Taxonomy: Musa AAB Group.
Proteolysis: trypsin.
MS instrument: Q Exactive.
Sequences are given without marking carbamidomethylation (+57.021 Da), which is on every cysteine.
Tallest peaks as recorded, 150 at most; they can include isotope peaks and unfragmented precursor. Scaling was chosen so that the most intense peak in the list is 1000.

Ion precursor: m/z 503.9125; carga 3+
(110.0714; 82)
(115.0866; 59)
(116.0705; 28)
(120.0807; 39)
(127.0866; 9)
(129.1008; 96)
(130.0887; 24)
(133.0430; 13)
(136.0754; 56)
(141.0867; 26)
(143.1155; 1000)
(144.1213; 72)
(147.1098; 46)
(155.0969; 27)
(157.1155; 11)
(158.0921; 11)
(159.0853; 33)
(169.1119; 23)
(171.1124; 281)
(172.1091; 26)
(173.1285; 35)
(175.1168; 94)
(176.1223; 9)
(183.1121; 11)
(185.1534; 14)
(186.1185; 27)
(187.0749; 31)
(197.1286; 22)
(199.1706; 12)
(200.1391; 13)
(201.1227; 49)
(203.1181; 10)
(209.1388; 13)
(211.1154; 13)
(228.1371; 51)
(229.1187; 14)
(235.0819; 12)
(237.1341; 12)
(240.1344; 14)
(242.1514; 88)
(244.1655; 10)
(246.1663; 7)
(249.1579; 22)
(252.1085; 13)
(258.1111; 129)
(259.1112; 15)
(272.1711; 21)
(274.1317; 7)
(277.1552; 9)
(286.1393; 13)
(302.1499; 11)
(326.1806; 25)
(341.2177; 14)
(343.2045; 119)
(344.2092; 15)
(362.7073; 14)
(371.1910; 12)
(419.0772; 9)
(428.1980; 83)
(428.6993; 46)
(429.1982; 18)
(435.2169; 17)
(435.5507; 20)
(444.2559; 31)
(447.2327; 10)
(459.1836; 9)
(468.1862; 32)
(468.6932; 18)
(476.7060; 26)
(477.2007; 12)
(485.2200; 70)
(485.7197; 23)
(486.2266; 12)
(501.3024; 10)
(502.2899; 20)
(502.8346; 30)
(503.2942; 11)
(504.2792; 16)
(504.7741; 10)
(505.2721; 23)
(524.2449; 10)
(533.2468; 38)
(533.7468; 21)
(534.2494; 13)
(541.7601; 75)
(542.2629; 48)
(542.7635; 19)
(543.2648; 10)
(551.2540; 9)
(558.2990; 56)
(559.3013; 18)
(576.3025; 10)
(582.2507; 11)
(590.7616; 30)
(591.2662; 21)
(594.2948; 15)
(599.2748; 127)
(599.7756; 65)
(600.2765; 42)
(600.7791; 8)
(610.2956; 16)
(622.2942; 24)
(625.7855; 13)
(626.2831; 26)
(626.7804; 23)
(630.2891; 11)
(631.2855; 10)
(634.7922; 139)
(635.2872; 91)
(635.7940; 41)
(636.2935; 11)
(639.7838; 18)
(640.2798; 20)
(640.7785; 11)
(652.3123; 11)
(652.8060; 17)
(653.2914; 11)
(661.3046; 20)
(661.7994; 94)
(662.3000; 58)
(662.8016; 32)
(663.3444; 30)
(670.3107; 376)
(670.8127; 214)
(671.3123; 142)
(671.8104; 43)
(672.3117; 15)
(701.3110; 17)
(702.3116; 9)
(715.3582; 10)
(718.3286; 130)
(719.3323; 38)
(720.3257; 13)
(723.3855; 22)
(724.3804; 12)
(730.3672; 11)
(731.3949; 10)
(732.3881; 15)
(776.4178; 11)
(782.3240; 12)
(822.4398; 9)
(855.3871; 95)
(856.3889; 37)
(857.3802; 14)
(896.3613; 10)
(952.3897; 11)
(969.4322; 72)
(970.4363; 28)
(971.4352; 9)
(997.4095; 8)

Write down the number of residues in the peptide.
Length: 14 residues.

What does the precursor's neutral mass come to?
Take the m/z, subtract 1.00728, multiply what remains by 3, and you get 1508.716 Da.

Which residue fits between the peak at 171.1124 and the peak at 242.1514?
The observed gap, 71.0390, agrees with the residue mass of alanine (A), 71.0371.

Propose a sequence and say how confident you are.
GIAADLNHCNTPAR (99%)

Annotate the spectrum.
110.0714 is imm(H), 133.0430 is imm(C(cam)), 143.1155 is a2+, 158.0921 is y1-NH3+, 171.1124 is b2+, 172.1091 is y3++, 175.1168 is y1+, 176.1223 is y1+ iso1, 201.1227 is internal-DL-CO, 229.1187 is internal-DL, 242.1514 is b3+, 252.1085 is internal-NH, 326.1806 is y3-NH3+, 343.2045 is y3+, 344.2092 is y3+ iso1, 371.1910 is internal-IAAD, 428.1980 is y7++, 428.6993 is y7++ iso1, 429.1982 is y7++ iso2, 444.2559 is y4+, 476.7060 is y8-NH3++, 485.2200 is y8++, 485.7197 is y8++ iso1, 533.2468 is y9-NH3++, 533.7468 is y9-NH3++ iso1, 534.2494 is y9-NH3++ iso2, 541.7601 is y9++, 542.2629 is y9++ iso1, 542.7635 is y9++ iso2, 543.2648 is y9++ iso3, 558.2990 is y5+, 559.3013 is y5+ iso1, 590.7616 is y10-NH3++, 591.2662 is y10-NH3++ iso1, 599.2748 is y10++, 599.7756 is y10++ iso1, 600.2765 is y10++ iso2, 600.7791 is y10++ iso3, 625.7855 is y11-H2O++, 626.2831 is y11-NH3++, 626.7804 is y11-NH3++ iso1, 634.7922 is y11++, 661.3046 is y12-H2O++, 661.7994 is y12-NH3++, 662.3000 is y12-NH3++ iso1, 662.8016 is y12-NH3++ iso2, 670.3107 is y12++, 670.8127 is y12++ iso1, 671.3123 is y12++ iso2, 671.8104 is y12++ iso3, 718.3286 is y6+, 719.3323 is y6+ iso1, 855.3871 is y7+, 856.3889 is y7+ iso1, 969.4322 is y8+, 970.4363 is y8+ iso1, 971.4352 is y8+ iso2

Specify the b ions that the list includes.
b2 and b3.

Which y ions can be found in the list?
y1, y3, y4, y5, y6, y7, y8, y9, y10, y11 and y12.

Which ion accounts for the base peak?
Ion: a2+. m/z: 143.1155. Corresponds to the first 2 residues (GI), charge 1+, minus CO.